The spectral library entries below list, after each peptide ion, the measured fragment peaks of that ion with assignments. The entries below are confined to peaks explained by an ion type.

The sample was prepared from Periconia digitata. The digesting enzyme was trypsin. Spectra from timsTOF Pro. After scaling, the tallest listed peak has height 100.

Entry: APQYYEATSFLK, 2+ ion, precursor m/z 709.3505
442.198, 1 = b(4)-H2O; 460.214, 4 = b(4); 552.240, 2 = internal PQYY;
595.338, 5 = y(5); 623.273, 4 = b(5); 666.381, 7 = y(6);
735.293, 1 = b(6)-NH3; 752.315, 1 = b(6); 795.421, 16 = y(7);
823.361, 3 = b(7); 924.407, 1 = b(8); 958.483, 27 = y(8);
1103.524, 1 = y(9)-H2O; 1121.545, 26 = y(9); 1232.567, 5 = y(10)-NH3;
1249.603, 16 = y(10); 1329.642, 2 = y(11)-NH3; 1346.658, 46 = y(11);
1417.688, 100 = parent
Reliability: 0.99

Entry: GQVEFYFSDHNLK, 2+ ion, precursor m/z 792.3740
397.166, 2 = b(4)-NH3; 414.194, 3 = b(4); 511.290, 3 = y(4);
544.239, 1 = b(5)-NH3; 561.257, 4 = b(5); 626.321, 2 = y(5);
713.351, 10 = y(6); 724.323, 4 = b(6); 755.359, 1 = y(12)-NH3++;
860.425, 14 = y(7); 1023.482, 17 = y(8); 1170.556, 20 = y(9);
1299.595, 8 = y(10); 1398.679, 14 = y(11); 1583.737, 100 = parent
Reliability: 0.99